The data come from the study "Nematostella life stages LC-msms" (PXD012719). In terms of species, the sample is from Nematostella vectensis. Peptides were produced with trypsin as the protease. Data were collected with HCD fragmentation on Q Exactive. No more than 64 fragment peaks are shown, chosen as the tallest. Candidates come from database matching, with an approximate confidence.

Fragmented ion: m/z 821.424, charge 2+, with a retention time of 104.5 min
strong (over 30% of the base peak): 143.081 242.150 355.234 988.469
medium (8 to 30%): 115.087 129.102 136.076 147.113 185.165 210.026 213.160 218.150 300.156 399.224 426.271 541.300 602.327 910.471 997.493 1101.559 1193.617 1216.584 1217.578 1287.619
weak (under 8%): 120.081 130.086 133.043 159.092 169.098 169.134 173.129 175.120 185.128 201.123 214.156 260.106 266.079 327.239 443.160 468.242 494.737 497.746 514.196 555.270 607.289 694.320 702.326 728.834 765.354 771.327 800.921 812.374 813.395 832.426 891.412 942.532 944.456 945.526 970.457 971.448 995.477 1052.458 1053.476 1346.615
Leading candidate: (carb)-VVIADLPSSDGNNVAK
Confidence: 0.90
Modifications: carbamylation on the N-terminus | Theoretical neutral mass: 1640.8370 Da | Intensity explained: 72% | Bond coverage: 10 of 15 | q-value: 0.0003 | Protein: 3-hydroxyacyl-CoA dehydrogenase type-2 (NEMVEDRAFT_v1g163220, A7RVM2) | Organism: Nematostella vectensis
Peaks accounted for: 147.113 = y1; 218.150 = y2; 602.327 = y6; 891.412 = y9; 988.469 = y10; 494.737 = y10++; 1101.559 = y11; 1216.584 = y12; 1287.619 = y13; 143.081 = b1; 242.150 = b2; 355.234 = b3; 426.271 = b4; 541.300 = b5; 129.102 = y1-H2O; 130.086 = y1-NH3; 201.123 = y2-NH3; 970.457 = y10-H2O; 971.448 = y10-NH3; 115.087 = a1; 214.156 = a2; 327.239 = a3; 185.128 = internal IA; 185.165 = internal VI-CO; 213.160 = internal VI; 300.156 = internal IAD; 399.224 = internal VIAD; 1217.578 = y12 isotope